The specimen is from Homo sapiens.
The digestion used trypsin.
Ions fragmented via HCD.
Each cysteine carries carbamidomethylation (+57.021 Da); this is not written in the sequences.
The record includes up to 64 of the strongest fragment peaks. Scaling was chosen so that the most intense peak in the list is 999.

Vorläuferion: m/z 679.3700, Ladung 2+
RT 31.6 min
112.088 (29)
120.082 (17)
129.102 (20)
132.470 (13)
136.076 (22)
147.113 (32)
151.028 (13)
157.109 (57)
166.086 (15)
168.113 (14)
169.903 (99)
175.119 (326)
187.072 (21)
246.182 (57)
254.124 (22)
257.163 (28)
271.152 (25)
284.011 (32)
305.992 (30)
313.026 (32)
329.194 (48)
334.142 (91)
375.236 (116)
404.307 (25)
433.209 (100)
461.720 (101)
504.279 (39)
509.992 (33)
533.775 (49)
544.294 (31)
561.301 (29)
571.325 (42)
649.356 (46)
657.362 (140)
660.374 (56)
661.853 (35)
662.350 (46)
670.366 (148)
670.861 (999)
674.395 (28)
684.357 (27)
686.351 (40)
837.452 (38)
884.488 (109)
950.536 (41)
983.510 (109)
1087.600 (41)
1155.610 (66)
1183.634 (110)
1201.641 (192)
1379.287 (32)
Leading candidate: RNHLYLGETVR [90%]
Modifications: none; Chemical formula: C59H96N20O17; Theoretical neutral mass: 1356.7262 Da; Precursor error: -0.6 ppm; Matched intensity: 68%; Protein: Trafficking protein particle complex subunit 14 (TRAPPC14, Q8WVR3); Position in protein: 35-45; Neutral mass: 1356.725 Da
Peak assignments:
ion	m/z
imm R-NH3	112.088
imm Y	136.076
y1-H2O	157.109
y1	175.119
int(GE)	187.072
b2-NH3	254.124
y2-NH3	257.163
b2	271.152
y3	375.236
y4	504.279
b9-H2O 2+	533.775
y9 2+	544.294
y5	561.301
y6-NH3	657.362
parent-H2O 2+	670.366
parent-NH3 2+	670.861
y6	674.395
b5	684.357
y7	837.452
y8	950.536
b8	983.510
y9	1087.600
b10	1183.634
y10	1201.641